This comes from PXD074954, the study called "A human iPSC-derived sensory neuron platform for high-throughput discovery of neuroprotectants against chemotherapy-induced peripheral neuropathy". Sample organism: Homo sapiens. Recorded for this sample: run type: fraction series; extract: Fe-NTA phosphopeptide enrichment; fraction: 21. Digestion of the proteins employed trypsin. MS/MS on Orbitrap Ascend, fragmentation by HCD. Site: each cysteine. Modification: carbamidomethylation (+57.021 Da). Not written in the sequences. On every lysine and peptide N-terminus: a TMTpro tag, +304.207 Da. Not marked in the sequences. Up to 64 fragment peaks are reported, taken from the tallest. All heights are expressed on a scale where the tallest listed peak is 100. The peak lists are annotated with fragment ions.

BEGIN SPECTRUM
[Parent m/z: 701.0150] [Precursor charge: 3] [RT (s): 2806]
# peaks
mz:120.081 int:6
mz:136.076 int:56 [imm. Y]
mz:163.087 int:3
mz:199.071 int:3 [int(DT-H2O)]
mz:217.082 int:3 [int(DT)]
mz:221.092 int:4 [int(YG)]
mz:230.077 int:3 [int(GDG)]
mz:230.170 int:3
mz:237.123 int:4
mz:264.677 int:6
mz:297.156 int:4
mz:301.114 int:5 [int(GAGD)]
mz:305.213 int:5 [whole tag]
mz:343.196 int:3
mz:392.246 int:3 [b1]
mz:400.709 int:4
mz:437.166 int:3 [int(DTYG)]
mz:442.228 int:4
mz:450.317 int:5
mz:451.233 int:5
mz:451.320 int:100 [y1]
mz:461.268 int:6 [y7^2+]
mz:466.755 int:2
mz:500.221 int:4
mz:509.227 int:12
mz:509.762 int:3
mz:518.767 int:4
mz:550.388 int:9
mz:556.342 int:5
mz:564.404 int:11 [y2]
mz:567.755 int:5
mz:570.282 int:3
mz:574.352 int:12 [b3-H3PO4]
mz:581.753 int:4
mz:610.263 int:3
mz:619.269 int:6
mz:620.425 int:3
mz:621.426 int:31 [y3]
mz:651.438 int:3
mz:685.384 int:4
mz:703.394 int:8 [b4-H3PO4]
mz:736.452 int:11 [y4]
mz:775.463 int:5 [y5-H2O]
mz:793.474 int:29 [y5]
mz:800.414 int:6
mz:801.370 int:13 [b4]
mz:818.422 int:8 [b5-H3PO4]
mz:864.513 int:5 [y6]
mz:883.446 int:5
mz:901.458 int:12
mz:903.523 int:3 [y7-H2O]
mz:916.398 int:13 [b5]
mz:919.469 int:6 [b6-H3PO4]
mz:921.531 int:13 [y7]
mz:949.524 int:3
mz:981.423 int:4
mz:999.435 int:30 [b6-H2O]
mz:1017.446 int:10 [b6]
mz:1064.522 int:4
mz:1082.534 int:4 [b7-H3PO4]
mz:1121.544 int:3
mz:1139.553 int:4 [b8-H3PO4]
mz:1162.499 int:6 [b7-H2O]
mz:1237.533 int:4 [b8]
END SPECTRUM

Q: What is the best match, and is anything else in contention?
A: SS[+79.9663]LEDTYGAGDGLK
Conf.: 0.95

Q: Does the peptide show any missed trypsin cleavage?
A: None were missed.

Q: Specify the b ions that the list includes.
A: b1, b4, b5, b6 and b8.

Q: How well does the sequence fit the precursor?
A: The mass error is -2.0 ppm, as the calculated m/z is 701.0164.